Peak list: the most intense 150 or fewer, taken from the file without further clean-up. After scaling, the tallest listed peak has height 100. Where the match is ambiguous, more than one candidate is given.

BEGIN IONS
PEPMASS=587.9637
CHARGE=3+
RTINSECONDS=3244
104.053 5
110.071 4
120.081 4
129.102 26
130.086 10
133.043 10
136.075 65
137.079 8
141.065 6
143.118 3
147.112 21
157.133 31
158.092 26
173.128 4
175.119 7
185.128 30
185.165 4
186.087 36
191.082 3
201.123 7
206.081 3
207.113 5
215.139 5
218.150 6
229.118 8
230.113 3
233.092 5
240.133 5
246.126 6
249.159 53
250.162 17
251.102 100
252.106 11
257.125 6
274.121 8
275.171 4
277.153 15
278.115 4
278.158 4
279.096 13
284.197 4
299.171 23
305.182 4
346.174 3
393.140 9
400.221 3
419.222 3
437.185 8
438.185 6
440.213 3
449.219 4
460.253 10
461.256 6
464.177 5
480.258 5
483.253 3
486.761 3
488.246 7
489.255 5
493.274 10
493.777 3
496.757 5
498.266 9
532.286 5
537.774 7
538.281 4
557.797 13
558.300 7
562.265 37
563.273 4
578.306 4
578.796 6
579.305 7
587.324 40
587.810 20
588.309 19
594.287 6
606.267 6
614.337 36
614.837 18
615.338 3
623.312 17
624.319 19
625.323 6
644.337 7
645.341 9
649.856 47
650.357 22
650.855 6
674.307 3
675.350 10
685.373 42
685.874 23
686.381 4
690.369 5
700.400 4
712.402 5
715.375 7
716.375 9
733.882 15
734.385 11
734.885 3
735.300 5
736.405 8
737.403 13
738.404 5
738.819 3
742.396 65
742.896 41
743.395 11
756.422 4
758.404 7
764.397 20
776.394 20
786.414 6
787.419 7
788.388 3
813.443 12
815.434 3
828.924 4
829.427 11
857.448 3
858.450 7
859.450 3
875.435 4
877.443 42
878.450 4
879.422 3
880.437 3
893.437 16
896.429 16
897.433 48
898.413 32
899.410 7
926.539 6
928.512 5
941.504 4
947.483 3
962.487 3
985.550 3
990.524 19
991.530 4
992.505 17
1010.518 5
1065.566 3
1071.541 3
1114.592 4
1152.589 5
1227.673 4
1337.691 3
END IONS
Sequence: DYNAALEARPEINSAK (confidence 99%)
Mods: none
Chemical formula: C75H120N22O27
Intensity explained: 39%
Cleavages seen: 11 of 15
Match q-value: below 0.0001
Measured neutral mass: 1760.869 Da
Stretches of unproven order: D1-Y2, A8-R9, P10-I12
Annotation: 251.10 a(2), 136.08 immonium Y, 742.40 y(14) 2+, 649.86 y(12) 2+, 685.37 y(13) 2+, 742.90 y(14) 2+ isotope, 614.34 y(11) 2+, 129.10 y(1)-H2O, 685.87 y(13) 2+ isotope, 650.36 y(12) 2+ isotope, 147.11 y(1), 614.84 y(11) 2+ isotope, 733.88 y(14)-NH3 2+, 557.80 y(10) 2+, 279.10 b(2), 734.39 y(14)-NH3 2+ isotope, 252.11 a(2) isotope, 743.40 y(14) 2+ 2nd isotope, 130.09 y(1)-NH3, 493.27 y(9) 2+, 393.14 b(3), 137.08 immonium Y isotope, 201.12 y(2)-NH3, 558.30 y(10) 2+ isotope, 758.40 y(7), 218.15 y(2), 257.13 internal NAA, 650.86 y(12) 2+ 2nd isotope, 464.18 b(4), 305.18 y(3), 686.38 y(13) 2+ 2nd isotope, 1114.59 y(10), 1227.67 y(11), 734.89 y(14)-NH3 2+ 2nd isotope, 985.55 y(9), 493.78 y(9) 2+ isotope, 419.22 y(4), 615.34 y(11) 2+ 2nd isotope
Probable second peptide in the scan: YIC(+57.02)IYGGAQK/2 at m/z 586.79, with 275.17 y(2), 277.15 b(2), 437.19 b(3), 460.25 y(5), 623.31 y(6), 896.43 y(8), 898.41 b(8)

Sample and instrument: Proteolysis was carried out with trypsin. Tandem mass spectra were obtained on Orbitrap Exploris 480 by means of HCD fragmentation.